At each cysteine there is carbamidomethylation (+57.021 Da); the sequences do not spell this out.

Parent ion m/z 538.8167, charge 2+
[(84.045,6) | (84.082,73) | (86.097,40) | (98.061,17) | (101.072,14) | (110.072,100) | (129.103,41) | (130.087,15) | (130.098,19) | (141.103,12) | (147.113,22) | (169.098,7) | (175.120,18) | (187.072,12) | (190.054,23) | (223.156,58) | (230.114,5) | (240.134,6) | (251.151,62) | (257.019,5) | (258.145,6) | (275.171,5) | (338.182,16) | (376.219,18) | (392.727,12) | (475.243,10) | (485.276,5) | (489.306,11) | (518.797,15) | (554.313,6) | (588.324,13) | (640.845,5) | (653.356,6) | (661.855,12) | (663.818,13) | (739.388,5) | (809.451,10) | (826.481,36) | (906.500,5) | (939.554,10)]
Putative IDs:
  HLSHLLTQK	secure, 99%
Modifications: none | Formula: C48H81N15O13 | Monoisotopic mass: 1075.6138 Da | Error: +4.7 ppm | Source protein: ATP-dependent DNA helicase Q5 (RECQL5, O94762) | Taxon: Homo sapiens | Neutral mass: 1075.619 Da | Residues the ladder does not order: none
Assignments: 84.045 -> immonium Q-NH3, 84.082 -> immonium K-NH3, 86.097 -> immonium L/I, 101.072 -> immonium Q, 110.072 -> immonium H, 129.103 -> y1-H2O, 130.087 -> y1-NH3, 147.113 -> y1, 223.156 -> a2, 230.114 -> TQ internal, 251.151 -> b2, 258.145 -> y2-NH3, 275.171 -> y2, 338.182 -> b3, 376.219 -> y3, 392.727 -> b7-H2O++, 475.243 -> b4, 489.306 -> y4, 588.324 -> b5, 809.451 -> y7-NH3, 826.481 -> y7, 939.554 -> y8

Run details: Material from Homo sapiens was analysed. The digest was prepared with trypsin. The fragments were produced by HCD.